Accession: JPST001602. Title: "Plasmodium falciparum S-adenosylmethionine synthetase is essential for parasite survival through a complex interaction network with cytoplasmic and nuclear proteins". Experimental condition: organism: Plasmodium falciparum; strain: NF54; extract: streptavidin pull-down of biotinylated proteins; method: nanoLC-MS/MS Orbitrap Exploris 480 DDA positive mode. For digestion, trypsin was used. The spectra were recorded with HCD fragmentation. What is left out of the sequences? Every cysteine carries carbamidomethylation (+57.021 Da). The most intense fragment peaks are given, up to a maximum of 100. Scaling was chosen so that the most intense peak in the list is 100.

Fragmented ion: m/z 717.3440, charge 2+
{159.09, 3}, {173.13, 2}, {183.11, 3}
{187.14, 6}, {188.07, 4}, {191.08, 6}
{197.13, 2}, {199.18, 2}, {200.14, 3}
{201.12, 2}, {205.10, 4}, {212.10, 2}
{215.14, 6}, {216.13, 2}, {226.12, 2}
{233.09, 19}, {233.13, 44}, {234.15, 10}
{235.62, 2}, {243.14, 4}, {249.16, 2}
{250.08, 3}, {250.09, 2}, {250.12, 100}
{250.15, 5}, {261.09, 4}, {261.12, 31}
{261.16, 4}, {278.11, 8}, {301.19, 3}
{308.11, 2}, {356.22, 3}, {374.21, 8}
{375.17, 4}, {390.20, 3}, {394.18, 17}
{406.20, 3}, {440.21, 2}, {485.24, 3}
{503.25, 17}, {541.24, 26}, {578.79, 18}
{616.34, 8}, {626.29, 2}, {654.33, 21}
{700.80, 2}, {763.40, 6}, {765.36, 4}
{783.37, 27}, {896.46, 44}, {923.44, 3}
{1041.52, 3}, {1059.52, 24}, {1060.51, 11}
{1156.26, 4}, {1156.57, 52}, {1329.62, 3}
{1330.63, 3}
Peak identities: 250.12 [a2]; 1156.57 [y9]; 896.46 [y7]; 233.13 [internal-YP-CO]; 261.12 [internal-YP]; 783.37 [y6]; 541.24 [y4]; 1059.52 [y8]; 654.33 [y5]; 578.79 [y9++]; 394.18 [y3]; 503.25 [internal-PYLE]; 234.15 [y2]; 374.21 [internal-PYL]; 616.34 [internal-PYLEI]; 278.11 [b2]; 215.14 [internal-LE-CO]; 243.14 [internal-LE]; 765.36 [y6-H2O]; 261.09 [b2-NH3]; 375.17 [b3]; 406.20 [internal-YLE]; 390.20 [internal-EIF]; 356.22 [internal-LEI]; 1041.52 [y8-H2O]; 216.13 [y2-H2O]; 440.21 [y7-NH3++]; 308.11 [internal-FC]
Match: NYPYLEIFCSK
Estimated probability: 99%
Modifications: only the fixed ones | Chemical formula: C67H96N14O19S | Calculated mass: 1432.6697 Da | Error: +2.6 ppm | Bond coverage: 8 of 10 | Observed mass: 1432.673 Da | Order not shown by the fragments: N1-Y2, S10-K11